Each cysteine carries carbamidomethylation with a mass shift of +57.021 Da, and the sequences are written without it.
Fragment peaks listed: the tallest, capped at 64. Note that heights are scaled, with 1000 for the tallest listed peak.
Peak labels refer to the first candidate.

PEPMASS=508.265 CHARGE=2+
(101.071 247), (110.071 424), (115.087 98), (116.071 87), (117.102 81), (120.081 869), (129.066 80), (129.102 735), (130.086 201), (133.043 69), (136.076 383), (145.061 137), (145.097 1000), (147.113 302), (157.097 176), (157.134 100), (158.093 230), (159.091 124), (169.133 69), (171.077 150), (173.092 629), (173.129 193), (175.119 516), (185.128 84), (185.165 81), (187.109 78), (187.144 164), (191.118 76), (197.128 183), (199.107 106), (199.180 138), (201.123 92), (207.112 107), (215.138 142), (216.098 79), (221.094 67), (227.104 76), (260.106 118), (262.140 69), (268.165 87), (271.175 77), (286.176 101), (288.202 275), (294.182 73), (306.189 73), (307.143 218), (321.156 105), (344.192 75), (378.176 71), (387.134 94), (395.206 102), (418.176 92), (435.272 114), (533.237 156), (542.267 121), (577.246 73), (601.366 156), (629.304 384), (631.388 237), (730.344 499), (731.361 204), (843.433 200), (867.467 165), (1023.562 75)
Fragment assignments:
y1 175.119
y3 395.206
y4 542.267
y5 629.304
y6 730.344
y7 843.433
b2 173.092
b3 286.176
y1-NH3 158.093
y2-NH3 321.156
y3-NH3 378.176
b3-H2O 268.165
a2 145.097
internal AL-CO 157.134
internal AL 185.128
internal LT-CO 187.144
internal LT-H2O 197.128
internal LT 215.138
internal GY 221.094
imm. F 120.081
imm. Y 136.076
Interpretation: TALTSFGYR 99%
PTMs: none | Chemical formula: C46H70N12O14 | Calculated mass: 1014.5134 Da | Explained intensity: 49% | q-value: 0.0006 | Organism: Drosophila melanogaster | Stretches of unproven order: T1-A2, G7-Y8

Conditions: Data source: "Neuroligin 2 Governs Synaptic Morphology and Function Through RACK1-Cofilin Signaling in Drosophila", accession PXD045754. Sample species: Drosophila melanogaster. Conditions of this sample: extract: affinity pull-down. Protease used: trypsin. MS/MS on Q Exactive, fragmentation by HCD.